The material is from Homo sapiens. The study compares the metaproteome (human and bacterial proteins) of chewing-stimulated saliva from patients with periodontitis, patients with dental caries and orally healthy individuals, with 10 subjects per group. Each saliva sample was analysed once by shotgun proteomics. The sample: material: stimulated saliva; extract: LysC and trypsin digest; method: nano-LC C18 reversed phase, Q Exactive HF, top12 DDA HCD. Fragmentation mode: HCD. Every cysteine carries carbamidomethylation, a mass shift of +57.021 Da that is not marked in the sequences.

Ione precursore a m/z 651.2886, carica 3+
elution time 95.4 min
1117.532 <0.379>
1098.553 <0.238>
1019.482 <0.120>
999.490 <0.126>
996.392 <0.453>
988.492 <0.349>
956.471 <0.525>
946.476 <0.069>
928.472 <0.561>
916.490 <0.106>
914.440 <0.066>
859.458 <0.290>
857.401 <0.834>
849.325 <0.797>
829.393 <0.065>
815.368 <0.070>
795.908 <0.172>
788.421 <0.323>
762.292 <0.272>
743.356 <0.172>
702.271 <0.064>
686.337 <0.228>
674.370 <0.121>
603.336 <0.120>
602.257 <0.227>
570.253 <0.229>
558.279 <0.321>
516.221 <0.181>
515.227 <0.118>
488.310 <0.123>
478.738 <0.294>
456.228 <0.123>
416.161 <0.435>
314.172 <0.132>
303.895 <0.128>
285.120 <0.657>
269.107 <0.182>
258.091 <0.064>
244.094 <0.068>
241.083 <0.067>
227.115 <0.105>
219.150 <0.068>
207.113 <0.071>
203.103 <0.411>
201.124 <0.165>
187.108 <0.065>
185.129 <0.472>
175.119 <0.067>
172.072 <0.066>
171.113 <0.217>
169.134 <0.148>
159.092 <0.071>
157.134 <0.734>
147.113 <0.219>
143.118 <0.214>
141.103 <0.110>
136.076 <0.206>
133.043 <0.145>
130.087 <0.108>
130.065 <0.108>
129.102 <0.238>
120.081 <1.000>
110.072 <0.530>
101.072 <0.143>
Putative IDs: {"SRWQQGNVFSCSVMHE": "99%"}
Molecular formula: C82H122N26O26S2
Calculated monoisotopic mass: 1950.8465 Da
Error: -1.3 ppm
Bond coverage: 11 of 15
Measured neutral mass: 1950.844 Da
Order not shown by the fragments: S1-Q4, H15-E16
Marked peaks:
  285.120 y2 +HE
  416.161 y3 +M
  515.227 y4 +V
  602.257 y5 +S
  762.292 y6 +C
  849.325 y7 +S
  996.392 y8 +F
  558.279 b4
  686.337 b5 +Q
  743.356 b6 +G
  857.401 b7 +N
  956.471 b8 +V
  478.738 b8^2
  227.115 b2-NH3
  928.472 a8
  172.072 internal GN
  187.108 internal SV
  269.107 internal MH
  101.072 immonium Q
  110.072 immonium H
  120.081 immonium F
  133.043 immonium C(cam)
  159.092 immonium W